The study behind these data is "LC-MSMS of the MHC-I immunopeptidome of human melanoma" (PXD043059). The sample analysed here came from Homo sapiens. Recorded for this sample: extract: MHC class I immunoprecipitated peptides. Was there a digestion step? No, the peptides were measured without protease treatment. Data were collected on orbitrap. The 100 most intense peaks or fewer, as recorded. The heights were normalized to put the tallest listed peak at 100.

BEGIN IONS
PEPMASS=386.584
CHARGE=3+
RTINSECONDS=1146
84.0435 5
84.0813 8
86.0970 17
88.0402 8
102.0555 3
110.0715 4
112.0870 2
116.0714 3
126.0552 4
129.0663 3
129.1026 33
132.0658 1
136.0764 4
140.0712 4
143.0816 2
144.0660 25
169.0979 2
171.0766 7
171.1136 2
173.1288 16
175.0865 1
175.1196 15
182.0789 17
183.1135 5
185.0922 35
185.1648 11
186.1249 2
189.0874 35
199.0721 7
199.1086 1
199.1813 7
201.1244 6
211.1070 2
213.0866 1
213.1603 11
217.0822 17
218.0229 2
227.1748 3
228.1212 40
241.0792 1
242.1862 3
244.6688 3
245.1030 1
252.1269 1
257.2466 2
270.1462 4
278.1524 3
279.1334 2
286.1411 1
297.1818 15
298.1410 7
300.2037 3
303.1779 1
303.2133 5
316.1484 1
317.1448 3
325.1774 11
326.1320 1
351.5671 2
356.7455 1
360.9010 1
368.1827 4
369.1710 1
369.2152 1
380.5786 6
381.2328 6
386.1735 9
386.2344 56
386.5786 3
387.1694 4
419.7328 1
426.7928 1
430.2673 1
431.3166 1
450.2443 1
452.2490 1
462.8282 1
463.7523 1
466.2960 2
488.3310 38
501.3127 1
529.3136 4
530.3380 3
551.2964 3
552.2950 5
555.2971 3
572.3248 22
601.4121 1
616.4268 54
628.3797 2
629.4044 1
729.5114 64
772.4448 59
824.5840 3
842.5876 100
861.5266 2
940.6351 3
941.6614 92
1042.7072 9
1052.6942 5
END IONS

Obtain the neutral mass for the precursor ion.
1156.730 Da. Working: subtract the proton mass 1.00728 from the m/z, then multiply by 3.

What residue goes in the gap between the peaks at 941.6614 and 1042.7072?
Peak-to-peak difference 101.0458; matches threonine (T), residue mass 101.0477.

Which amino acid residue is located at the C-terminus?
It is arginine (R).

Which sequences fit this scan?
DTVLLKGKKR, very high, 99%

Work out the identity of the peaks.
842.5876 y7, 941.6614 y8, 729.5114 y6, 616.4268 y5, 488.3310 y4, 189.0874 a2, 86.0970 imm L/I, 217.0822 b2, 173.1288 internal TV-CO, 175.1196 y1, 185.1648 internal VL-CO, 213.1603 internal VL, 1042.7072 y9, 88.0402 a1, 84.0813 imm K-NH3, 298.1410 b3-H2O, 199.0721 b2-H2O, 199.1813 internal LL-CO, 380.5786 parent-H2O 3+, 201.1244 internal TV, 303.2133 y2, 183.1135 internal TV-H2O, 227.1748 internal LL, 242.1862 internal LK, 300.2037 y5-NH3 2+, 244.6688 y4 2+, 186.1249 internal KG, 112.0870 imm R-NH3, 356.7455 y6-NH3 2+, 462.8282 y8-NH3 2+, 316.1484 b3

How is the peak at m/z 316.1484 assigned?
The peak at m/z 316.1484 is assigned to b3, which represents the first 3 residues (DTV), charge 1+.